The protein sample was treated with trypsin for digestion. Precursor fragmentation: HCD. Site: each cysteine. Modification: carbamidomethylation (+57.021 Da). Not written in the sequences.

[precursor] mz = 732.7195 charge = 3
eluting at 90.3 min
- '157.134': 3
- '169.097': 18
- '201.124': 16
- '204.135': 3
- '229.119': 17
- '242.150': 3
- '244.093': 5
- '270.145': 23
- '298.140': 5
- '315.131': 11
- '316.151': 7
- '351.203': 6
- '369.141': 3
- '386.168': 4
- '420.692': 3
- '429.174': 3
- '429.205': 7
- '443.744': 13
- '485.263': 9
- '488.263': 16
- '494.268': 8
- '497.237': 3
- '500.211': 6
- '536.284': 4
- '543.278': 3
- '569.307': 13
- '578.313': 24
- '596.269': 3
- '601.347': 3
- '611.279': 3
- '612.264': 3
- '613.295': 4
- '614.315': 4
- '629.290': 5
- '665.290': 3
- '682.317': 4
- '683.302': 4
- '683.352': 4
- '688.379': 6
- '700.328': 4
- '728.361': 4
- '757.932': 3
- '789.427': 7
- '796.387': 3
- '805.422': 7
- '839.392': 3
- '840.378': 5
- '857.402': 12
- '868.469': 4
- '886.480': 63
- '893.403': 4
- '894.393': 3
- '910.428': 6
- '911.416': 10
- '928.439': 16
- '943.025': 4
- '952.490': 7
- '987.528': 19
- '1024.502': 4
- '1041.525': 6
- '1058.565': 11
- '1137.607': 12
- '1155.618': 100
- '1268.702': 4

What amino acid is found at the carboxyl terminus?
Lysine, i.e. K.

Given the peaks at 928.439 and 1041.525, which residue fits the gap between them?
The gap amounts to 113.086; the matching residue is leucine or isoleucine (L/I) at residue mass 113.084.

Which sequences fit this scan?
VESLNANEAIPATPTSIHFGK
Estimated confidence: 0.90

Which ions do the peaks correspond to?
  169.097 internal PA
  201.124 a2
  204.135 y2
  229.119 b2
  244.093 internal NE
  270.145 internal PAT
  298.140 b3-H2O
  315.131 internal ANE
  316.151 b3
  351.203 y3
  386.168 internal ANEA
  429.174 internal NANE
  443.744 y8^2
  485.263 y9-H2O^2
  488.263 y4
  494.268 y9^2
  536.284 internal PTSIH
  543.278 b5
  569.307 y11-H2O^2
  578.313 y11^2
  601.347 y5
  614.315 b6
  683.352 internal PTSIHF
  688.379 y6
  728.361 b7
  789.427 y7
  839.392 b8-H2O
  840.378 b8-NH3
  857.402 b8
  868.469 y8-H2O
  886.480 y8
  910.428 b9-H2O
  911.416 b9-NH3
  928.439 b9
  987.528 y9
  1024.502 b10-NH3
  1041.525 b10
  1058.565 y10
  1137.607 y11-H2O
  1155.618 y11
  1268.702 y12

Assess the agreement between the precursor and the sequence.
The m/z calculates to 732.7147, so the error is +6.6 ppm.

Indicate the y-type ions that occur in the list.
y2, y3, y4, y5, y6, y7, y8, y9, y10, y11 and y12.